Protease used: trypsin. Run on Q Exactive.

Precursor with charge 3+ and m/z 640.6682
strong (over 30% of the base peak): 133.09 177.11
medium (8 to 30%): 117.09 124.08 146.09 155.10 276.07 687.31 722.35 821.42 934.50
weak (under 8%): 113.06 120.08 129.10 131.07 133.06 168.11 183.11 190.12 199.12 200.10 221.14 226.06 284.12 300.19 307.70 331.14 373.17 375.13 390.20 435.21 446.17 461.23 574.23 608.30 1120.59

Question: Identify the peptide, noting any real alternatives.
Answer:
1) DC(+57.02)VAQILSVIVNFAQDK (firm, 99%)

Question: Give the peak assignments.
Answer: 120.08 = Imm-F | 129.10 = y1-H2O+ | 276.07 = b2+ | 300.19 = int. LSV | 373.17 = y3-NH3+ | 375.13 = b3+ | 390.20 = y3+ | 446.17 = b4+ | 461.23 = y4+ | 574.23 = b5+ | 608.30 = y5+ | 687.31 = b6+ | 722.35 = y6+ | 821.42 = y7+ | 934.50 = y8+ | 1120.59 = y10+